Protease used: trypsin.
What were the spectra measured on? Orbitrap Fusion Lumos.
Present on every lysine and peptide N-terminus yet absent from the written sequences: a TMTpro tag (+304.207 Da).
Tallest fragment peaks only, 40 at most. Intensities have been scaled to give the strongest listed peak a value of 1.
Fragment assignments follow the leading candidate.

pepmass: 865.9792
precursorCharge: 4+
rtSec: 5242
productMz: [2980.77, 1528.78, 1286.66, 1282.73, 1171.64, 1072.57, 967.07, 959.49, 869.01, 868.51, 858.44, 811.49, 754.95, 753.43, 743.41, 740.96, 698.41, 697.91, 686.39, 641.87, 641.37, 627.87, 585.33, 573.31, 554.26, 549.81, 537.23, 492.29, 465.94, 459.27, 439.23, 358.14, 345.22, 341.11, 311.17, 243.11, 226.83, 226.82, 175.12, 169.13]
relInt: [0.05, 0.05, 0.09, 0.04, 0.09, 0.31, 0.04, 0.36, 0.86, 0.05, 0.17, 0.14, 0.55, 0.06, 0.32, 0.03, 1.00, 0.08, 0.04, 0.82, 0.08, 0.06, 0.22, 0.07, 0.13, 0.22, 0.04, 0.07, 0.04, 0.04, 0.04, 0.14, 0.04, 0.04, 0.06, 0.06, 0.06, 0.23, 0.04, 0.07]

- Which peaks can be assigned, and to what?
  175.12 y1 +R | 345.22 y3 +GI | 459.27 y4 +N | 573.31 y5 +N | 686.39 y6 +L | 743.41 y7 +G | 858.44 y8 +D | 959.49 y9 +T | 1072.57 y10 +I | 1171.64 y11 +V | 1286.66 y12 +D | 492.29 b3^2 +MKD | 549.81 b4^2 +D | 585.33 b5^2 +A | 1282.73 b6 +I | 641.87 b6^2 | 698.41 b7^2 +I | 754.95 b8^2 +I | 811.49 b9^2 +L | 869.01 b10^2 +D | 967.07 b12^2 +PV | 243.11 int(NQ) | 311.17 int(PVN) | 358.14 int(NQD) | 439.23 int(PVNQ) | 554.26 int(PVNQD)

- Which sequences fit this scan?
  MKDDAIIILDPVNQDVITDGLNNGIR [confident, 99%]